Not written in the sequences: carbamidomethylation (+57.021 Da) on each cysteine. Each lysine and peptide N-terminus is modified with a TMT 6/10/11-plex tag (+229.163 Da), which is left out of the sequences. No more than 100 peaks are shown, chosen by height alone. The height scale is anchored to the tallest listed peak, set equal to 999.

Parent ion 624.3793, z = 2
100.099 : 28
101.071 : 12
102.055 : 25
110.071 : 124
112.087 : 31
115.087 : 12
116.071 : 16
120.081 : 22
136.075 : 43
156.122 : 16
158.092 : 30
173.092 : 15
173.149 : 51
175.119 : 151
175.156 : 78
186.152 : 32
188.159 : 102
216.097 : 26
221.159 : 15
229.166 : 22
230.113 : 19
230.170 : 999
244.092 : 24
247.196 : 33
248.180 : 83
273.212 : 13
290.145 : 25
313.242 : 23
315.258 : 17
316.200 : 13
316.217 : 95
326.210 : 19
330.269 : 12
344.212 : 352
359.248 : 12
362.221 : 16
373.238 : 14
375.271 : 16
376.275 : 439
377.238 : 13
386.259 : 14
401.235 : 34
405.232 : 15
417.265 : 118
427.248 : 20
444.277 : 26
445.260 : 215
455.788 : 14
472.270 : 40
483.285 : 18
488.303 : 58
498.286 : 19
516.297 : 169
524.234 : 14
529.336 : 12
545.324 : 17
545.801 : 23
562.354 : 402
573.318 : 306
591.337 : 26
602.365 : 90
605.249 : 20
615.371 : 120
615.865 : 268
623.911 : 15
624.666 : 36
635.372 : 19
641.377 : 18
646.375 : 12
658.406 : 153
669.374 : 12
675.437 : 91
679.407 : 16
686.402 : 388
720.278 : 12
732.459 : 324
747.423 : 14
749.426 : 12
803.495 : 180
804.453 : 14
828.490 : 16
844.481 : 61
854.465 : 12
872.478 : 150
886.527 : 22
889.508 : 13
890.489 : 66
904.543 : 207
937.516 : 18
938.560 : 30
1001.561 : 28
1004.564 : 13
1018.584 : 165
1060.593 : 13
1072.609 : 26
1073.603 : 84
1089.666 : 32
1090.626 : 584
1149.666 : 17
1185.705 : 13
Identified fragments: y1 376.275, y2 562.354, y3 675.437, y4 732.459, y5 803.495, y6 904.543, b1 344.212, b2 445.260, b3 516.297, b4 573.318, b5 686.402, b6 872.478, y1-NH3 359.248, y2-NH3 545.324, y3-NH3 658.406, y6-H2O 886.527, b2-H2O 427.248, b3-H2O 498.286, b5-NH3 669.374, b6-H2O 854.465, a1 316.217, a2 417.265, a3 488.303, a6 844.481, p-H2O 2+ 615.371, p-NH3 2+ 615.865, internal TA 173.092, internal TAG 230.113, intact tag 230.170
Proposed sequence: NTAGLWK
Confidence in the match: high, 99%
Matched intensity: 65% | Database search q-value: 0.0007 | Source protein: Uncharacterized protein (NEMVEDRAFT_v1g238805, A7RJU3) | Protein positions: 406-412 | Species: Nematostella vectensis | Stretches of unproven order: none

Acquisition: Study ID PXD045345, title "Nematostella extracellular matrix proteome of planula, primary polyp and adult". The analysed material came from Nematostella vectensis. Recorded for this sample: material: decellularized mesoglea (extracellular matrix). Proteins were proteolysed with trypsin. Data were collected on Q Exactive.